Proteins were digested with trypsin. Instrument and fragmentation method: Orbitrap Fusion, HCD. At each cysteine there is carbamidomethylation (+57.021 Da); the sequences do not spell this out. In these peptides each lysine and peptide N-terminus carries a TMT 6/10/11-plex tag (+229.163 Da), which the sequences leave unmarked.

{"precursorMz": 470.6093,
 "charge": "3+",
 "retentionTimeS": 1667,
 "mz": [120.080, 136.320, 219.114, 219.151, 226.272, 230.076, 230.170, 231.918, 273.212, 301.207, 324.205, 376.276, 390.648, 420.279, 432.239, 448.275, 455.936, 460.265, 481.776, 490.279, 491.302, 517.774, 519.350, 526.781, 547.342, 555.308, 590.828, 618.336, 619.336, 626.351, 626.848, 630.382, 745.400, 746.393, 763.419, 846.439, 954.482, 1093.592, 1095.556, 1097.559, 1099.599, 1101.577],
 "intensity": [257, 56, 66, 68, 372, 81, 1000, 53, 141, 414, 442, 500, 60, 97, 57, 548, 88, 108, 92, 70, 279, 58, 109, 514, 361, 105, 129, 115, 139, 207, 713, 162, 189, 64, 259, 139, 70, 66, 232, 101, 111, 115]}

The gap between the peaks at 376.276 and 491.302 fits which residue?
With a residue mass of 115.027, aspartate (D) matches the gap of 115.026.

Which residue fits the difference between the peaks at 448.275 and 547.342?
gap=99.067; residue=valine (V); residue mass=99.068

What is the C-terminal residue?
K = lysine.

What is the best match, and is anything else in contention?
AFVTDRDK 0.99

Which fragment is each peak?
120.080	imm F
230.170	cleaved tag
273.212	a1
301.207	b1
324.205	y3^2
376.276	y1
420.279	a2
432.239	y5^2
448.275	b2
460.265	b6^2
481.776	y6^2
491.302	y2
517.774	b7^2
519.350	a3
547.342	b3
555.308	y7^2
630.382	b4-H2O
745.400	b5-H2O
763.419	b5
846.439	y5-NH3

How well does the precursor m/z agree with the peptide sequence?
The mass error is -1.4 ppm, as the calculated m/z is 470.6099.

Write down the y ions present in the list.
y1, y2, y3, y5, y6 and y7.